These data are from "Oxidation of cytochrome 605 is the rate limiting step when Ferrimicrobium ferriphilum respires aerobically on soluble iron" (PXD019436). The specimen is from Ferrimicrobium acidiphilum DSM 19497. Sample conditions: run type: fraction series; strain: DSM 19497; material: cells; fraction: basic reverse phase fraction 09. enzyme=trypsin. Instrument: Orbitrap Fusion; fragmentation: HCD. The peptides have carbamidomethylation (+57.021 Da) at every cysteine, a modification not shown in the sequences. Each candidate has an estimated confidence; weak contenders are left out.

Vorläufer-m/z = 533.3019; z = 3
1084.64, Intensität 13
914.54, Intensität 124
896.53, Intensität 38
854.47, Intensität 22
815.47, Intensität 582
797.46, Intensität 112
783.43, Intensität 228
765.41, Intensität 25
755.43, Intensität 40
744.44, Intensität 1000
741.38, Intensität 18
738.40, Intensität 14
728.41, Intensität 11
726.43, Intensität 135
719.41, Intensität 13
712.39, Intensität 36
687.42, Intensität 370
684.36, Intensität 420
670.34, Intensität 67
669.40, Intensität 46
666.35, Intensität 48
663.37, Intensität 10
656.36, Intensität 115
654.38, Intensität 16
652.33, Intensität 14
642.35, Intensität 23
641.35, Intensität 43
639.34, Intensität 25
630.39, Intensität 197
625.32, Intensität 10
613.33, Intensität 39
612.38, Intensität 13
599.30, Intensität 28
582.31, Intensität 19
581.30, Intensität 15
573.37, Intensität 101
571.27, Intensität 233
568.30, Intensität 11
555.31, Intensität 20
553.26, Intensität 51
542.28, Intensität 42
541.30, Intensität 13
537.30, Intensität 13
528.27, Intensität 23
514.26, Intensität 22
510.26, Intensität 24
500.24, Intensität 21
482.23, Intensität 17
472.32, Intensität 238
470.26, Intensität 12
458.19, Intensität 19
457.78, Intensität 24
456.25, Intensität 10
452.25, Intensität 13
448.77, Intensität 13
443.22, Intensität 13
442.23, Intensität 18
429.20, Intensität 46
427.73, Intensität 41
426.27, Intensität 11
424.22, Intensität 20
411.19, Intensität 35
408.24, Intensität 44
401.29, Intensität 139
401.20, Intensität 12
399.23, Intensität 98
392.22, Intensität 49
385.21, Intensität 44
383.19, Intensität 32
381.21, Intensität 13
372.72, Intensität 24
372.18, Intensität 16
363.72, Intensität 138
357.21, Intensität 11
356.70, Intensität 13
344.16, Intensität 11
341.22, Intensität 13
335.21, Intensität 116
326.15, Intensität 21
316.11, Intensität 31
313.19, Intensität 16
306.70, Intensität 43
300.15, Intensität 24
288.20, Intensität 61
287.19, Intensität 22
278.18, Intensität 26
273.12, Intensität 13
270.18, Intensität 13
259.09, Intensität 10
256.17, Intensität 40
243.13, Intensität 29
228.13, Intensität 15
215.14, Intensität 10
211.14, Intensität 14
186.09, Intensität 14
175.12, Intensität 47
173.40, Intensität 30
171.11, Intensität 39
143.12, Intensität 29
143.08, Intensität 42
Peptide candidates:
1. AAIEEGIVAGGGTALLR, very high, 99%
Modified residues: none
Elemental formula: C69H120N20O23
Theoretical neutral mass: 1596.8835 Da
Mass error: +0.2 ppm
Intensity explained: 85%
Bond coverage: 15 of 16
Protein match: Chaperonin GroEL (groEL2, A0A0D8FX83)
Order taken from the database: none
Identified fragments: 143.08 = b2; 143.12 = internal GI-CO; 171.11 = internal GI; 175.12 = y1; 186.09 = internal AGG; 215.14 = internal IE-CO; 228.13 = internal VAG; 243.13 = internal IE; 256.17 = b3; 259.09 = internal EE; 270.18 = internal GIV; 273.12 = internal GGGT; 278.18 = y5-H2O++; 287.19 = y5++; 288.20 = y2; 300.15 = internal EGI; 306.70 = y6-H2O++; 316.11 = internal EEG; 335.21 = y7-H2O++; 341.22 = internal GIVA; 357.21 = a4; 363.72 = y8-H2O++; 372.18 = internal IEE; 372.72 = y8++; 385.21 = b4; 399.23 = y9-H2O++; 401.29 = y3; 408.24 = y9++; 429.20 = internal IEEG; 443.22 = internal AIEE; 448.77 = y10-H2O++; 457.78 = y10++; 472.32 = y4; 553.26 = b6-H2O; 571.27 = b6; 573.37 = y5; 612.38 = y6-H2O; 630.39 = y6; 656.36 = a7; 666.35 = b7-H2O; 669.40 = y7-H2O; 684.36 = b7; 687.42 = y7; 719.41 = y15-H2O++; 726.43 = y8-H2O; 728.41 = y15++; 744.44 = y8; 755.43 = y16-NH3++; 765.41 = b8-H2O; 783.43 = b8; 797.46 = y9-H2O; 815.47 = y9; 854.47 = b9; 896.53 = y10-H2O; 914.54 = y10; 1084.64 = y12